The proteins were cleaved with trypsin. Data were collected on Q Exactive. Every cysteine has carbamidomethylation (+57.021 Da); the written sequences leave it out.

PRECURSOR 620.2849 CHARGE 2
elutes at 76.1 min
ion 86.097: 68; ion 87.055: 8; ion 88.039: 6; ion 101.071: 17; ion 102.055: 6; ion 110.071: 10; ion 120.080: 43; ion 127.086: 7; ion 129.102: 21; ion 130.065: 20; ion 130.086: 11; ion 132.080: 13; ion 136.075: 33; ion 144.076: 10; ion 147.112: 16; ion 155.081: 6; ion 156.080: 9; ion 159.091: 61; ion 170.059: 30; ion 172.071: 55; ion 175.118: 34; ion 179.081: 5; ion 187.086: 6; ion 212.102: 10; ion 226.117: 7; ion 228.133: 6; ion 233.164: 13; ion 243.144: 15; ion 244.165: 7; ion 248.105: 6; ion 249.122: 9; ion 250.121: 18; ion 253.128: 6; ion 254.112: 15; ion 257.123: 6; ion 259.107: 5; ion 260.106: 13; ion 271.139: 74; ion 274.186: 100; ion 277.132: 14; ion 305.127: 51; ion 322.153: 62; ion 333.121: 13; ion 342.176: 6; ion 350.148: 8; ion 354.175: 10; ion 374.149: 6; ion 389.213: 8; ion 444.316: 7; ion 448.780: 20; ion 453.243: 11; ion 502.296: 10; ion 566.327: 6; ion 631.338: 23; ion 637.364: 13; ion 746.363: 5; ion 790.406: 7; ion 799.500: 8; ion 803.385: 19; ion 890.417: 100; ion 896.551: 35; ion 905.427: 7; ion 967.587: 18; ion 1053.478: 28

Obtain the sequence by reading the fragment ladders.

The precursor appears at m/z 620.2849 with charge 2+; its neutral mass is 1238.555 Da.

From the C-terminus, the y series, with water plus one proton (19.018) as its origin:
y1 175.118: +156.100 = R
y2 274.186: +99.068 = V
y3 389.213: +115.027 = D
y4 502.296: +113.083 = L/I
y5 631.338: +129.042 = E
y6 746.363: +115.025 = D
y7 803.385: +57.022 = G
y8 890.417: +87.032 = S
y9 1053.478: +163.061 = Y
Last y ion to MH+: 186.08 = W

The peptide comes out as WYSGDELDVR, calculated mass 1238.557 Da. The ladders do not distinguish L from I.

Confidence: high
Interpreted peaks: 175.118: y1; 274.186: y2; 389.213: y3; 502.296: y4; 631.338: y5; 746.363: y6; 803.385: y7; 890.417: y8; 1053.478: y9; 350.148: b2; 322.153: a2; 86.097: imm. L/I; 88.039: imm. D; 102.055: imm. E; 136.075: imm. Y; 159.091: imm. W